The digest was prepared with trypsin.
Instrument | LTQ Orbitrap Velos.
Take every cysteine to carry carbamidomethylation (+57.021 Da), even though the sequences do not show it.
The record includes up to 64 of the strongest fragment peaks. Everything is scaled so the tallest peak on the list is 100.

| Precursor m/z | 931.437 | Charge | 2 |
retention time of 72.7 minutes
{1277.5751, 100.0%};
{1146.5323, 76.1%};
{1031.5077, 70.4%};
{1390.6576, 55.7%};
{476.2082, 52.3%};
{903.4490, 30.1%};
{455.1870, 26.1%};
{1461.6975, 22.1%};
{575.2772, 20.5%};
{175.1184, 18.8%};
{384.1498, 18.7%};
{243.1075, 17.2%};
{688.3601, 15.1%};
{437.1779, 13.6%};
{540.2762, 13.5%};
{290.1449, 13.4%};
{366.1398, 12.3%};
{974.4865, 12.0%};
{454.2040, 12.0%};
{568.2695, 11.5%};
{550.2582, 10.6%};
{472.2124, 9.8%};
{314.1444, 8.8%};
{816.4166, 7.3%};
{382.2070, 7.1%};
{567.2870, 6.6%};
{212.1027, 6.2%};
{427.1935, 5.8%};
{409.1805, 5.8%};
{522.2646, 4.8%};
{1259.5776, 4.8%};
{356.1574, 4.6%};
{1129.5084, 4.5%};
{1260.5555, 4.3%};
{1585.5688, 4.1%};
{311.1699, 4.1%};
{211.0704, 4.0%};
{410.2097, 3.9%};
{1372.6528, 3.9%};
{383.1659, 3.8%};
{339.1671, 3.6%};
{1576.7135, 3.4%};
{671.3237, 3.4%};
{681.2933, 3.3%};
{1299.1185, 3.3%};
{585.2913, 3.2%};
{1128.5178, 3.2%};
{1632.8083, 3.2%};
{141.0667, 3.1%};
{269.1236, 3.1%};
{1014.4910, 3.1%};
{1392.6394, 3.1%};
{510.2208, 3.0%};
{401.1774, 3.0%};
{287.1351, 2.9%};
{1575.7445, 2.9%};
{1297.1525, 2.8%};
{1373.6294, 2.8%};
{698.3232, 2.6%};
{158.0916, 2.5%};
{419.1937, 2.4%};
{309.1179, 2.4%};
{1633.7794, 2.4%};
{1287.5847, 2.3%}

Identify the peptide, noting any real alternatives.
GTAGNALMDGASQLVGEN[Deamidated]R [99%]

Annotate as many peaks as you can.
- y1 +R, 175.1184
- y2 +N[Deamidated], 290.1449
- y4 +GE, 476.2082
- y5 +V, 575.2772
- y6 +L, 688.3601
- y7 +Q, 816.4166
- y8 +S, 903.4490
- y9 +A, 974.4865
- y10 +G, 1031.5077
- y11 +D, 1146.5323
- y12 +M, 1277.5751
- y13 +L, 1390.6576
- y14 +A, 1461.6975
- y15 +N, 1575.7445
- b4, 287.1351
- b5 +N, 401.1774
- b6 +A, 472.2124
- b7 +L, 585.2913
- b14, 1287.5847
- y1-NH3, 158.0916
- y10-NH3, 1014.4910
- y11-H2O, 1128.5178
- y11-NH3, 1129.5084
- y12-H2O, 1259.5776
- y12-NH3, 1260.5555
- y13-H2O, 1372.6528
- y13-NH3, 1373.6294
- b2-H2O, 141.0667
- b3-H2O, 212.1027
- b4-H2O, 269.1236
- b5-H2O, 383.1659
- b5-NH3, 384.1498
- b6-H2O, 454.2040
- b6-NH3, 455.1870
- b7-H2O, 567.2870
- b7-NH3, 568.2695
- b8-H2O, 698.3232
- internal-AGN, 243.1075
- internal-AGNA, 314.1444

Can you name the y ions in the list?
y1, y2, y4, y5, y6, y7, y8, y9, y10, y11, y12, y13, y14 and y15.

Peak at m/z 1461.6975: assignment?
The peak at m/z 1461.6975 comes from y14, that is, the last 14 residues (ALMDGASQLVGENR), charge 1+.